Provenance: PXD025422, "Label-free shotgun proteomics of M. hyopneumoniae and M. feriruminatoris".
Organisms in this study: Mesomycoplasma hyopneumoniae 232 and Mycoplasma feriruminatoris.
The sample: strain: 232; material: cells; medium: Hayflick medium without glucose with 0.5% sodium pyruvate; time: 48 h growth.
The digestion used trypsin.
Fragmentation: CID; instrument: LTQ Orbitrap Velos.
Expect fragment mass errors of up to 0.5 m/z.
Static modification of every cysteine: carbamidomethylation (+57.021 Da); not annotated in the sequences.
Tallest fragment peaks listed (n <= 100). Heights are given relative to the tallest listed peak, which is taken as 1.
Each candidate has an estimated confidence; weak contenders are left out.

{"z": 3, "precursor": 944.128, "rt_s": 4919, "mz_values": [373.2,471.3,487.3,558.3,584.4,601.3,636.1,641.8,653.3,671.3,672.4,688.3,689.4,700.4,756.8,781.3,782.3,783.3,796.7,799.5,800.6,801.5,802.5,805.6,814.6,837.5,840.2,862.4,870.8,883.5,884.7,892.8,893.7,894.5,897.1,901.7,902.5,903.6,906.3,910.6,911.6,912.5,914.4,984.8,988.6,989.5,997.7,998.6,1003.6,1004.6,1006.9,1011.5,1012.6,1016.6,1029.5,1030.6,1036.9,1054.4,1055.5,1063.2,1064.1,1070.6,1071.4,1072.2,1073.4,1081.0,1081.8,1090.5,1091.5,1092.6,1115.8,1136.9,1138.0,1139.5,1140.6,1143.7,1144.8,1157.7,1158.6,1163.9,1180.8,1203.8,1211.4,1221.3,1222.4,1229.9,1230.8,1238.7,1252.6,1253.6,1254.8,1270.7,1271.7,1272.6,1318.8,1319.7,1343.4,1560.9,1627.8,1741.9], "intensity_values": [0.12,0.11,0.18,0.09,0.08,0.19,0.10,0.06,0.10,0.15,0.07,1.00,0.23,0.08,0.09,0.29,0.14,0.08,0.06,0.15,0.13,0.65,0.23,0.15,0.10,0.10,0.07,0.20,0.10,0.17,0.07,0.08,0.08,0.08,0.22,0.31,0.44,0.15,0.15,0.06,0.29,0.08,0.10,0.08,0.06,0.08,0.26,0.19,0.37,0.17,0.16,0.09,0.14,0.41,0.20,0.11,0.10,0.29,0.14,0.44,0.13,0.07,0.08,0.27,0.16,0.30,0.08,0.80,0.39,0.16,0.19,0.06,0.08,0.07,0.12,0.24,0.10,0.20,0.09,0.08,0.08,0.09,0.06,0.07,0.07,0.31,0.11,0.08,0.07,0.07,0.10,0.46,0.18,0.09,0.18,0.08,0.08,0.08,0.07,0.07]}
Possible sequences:
1) NLENSLQETQINQDISTTISNNPEK 99%
Chemical formula: C116H192N34O48 | Calculated mass: 2829.3628 Da | Share of listed intensity explained: 65% | Backbone bonds with an ion: 17 of 24 | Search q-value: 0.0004 | Taxon: Mesomycoplasma hyopneumoniae | Residues the ladder does not order: N1-N4, E8-T9, N12-Q13, P23-K25
Fragment annotation:
y3	373.2
y4	487.3
y5	601.3
y6	688.3
y7	801.5
y8	902.5
y9	1003.6
y10	1090.5
y11	1203.8
y12	1318.8
y14	1560.9
y15++	837.5
y16++	901.7
y18++	1016.6
y19++	1081.0
y21++	1180.8
b4	471.3
b5	558.3
b7	799.5
b9	1029.5
b10	1157.7
b11	1270.7
b13++	756.8
b14	1627.8
b14++	814.6
b16++	914.4
b19++	1072.2
b20++	1115.8
b22++	1229.9
y5-NH3	584.4
b6-H2O	653.3
b8-H2O	910.6
b9-H2O	1011.5
b9-NH3	1012.6
b10-H2O	1139.5
b10-NH3	1140.6
b11-H2O	1252.6
b11-NH3	1253.6
b14-H2O++	805.6
b19-H2O++	1063.2
b6 or y6-NH3	671.3
y6 M+1	689.4
y7 M+1	802.5
y8 M+1	903.6
y9 M+1	1004.6
b9 M+1	1030.6
y10 M+1	1091.5
b10 M+1	1158.6
b11 M+1	1271.7
y12 M+1	1319.7